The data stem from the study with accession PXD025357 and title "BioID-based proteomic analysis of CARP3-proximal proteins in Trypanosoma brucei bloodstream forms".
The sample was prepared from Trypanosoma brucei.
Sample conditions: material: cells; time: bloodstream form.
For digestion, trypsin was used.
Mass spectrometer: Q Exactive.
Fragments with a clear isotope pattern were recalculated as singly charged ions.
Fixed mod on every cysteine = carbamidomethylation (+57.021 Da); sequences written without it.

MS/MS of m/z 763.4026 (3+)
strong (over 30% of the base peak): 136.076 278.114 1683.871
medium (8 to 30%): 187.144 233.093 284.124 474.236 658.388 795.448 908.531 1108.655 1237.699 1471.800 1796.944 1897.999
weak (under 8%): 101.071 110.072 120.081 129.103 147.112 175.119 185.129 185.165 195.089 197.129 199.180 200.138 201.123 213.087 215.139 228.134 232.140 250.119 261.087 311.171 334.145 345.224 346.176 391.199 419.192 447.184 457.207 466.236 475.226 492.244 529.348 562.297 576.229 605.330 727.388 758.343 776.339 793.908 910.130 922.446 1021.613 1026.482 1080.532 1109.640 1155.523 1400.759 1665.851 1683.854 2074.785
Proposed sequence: YNITLPDAYESLIHEALLGR
Confidence in the match: very strong
Could also be: -
Modified residues: none
Molecular formula: C104H162N26O32
Theoretical neutral mass: 2287.1848 Da
Bond coverage: 17 of 19
Source protein: Glucose-6-phosphate 1-dehydrogenase (Tb10.70.5200, Q38BZ6)
Position in protein: 470-489
Explained peaks:
y1: 175.119
y2: 232.140
y3: 345.224
y5: 529.348
y6: 658.388
y7: 795.448
y8: 908.531
y9: 1021.613
y10: 1108.655
y11: 1237.699
y12: 1400.759
y13: 1471.800
y14++: 793.908
y15: 1683.871
y16: 1796.944
y17: 1897.999
b2: 278.114
b3: 391.199
b4: 492.244
b5: 605.330
y13-H2O++: 727.388
y15-H2O: 1665.851
b2-NH3: 261.087
b4-H2O: 474.236
b4-NH3: 475.226
a2: 250.119
int. AL: 185.129
int. IT-CO: 187.144
int. IT-H2O: 197.129
int. NI-CO: 200.138
int. SL: 201.123
int. PD: 213.087
int. IT: 215.139
int. NI: 228.134
int. PDA: 284.124
int. PDAY: 447.184
int. PDAYE: 576.229
immonium H: 110.072
immonium Y: 136.076